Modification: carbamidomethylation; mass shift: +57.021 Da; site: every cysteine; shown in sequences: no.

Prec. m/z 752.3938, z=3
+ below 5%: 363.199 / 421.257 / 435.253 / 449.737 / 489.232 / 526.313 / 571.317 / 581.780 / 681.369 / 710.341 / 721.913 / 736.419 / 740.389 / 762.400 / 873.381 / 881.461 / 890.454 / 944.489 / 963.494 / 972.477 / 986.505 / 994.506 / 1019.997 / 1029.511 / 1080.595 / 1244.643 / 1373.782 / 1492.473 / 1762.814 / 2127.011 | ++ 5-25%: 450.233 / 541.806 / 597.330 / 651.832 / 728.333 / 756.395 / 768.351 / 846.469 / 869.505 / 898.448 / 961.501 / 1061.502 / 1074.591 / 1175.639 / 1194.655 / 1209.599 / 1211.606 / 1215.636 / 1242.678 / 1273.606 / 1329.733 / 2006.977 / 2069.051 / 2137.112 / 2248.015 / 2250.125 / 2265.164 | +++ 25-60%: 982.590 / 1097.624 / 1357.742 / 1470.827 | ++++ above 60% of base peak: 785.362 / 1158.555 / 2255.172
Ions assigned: 363.20: y3; 450.23: y4; 728.33: y6; 785.36: y7; 898.45: y8; 1061.50: y9; 1158.56: y10; 1273.61: y11; 869.51: b8; 435.25: b8++; 982.59: b9; 1097.62: b10; 1194.66: b11; 1357.74: b12; 1470.83: b13; 710.34: y6-H2O; 1080.60: b10-NH3; 2255.17: p; 489.23: int. LDPY
Putative peptide: GKVEKDVILDPYLGMFSTSR, 90%
Mass error: -3.2 ppm
Explained intensity: 66%
Bond coverage: 9 of 19
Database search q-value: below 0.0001
From protein: Aminopeptidase N-like protein peptidase family M1 (Fjoh_3437, A5FEB2)
Protein's organism: Flavobacterium johnsoniae
Observed mass: 2254.160 Da

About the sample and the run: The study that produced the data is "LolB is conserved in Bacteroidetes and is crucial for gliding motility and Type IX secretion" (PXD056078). Sample organism: Flavobacterium johnsoniae. Protein cleavage by trypsin. Run on timsTOF Pro.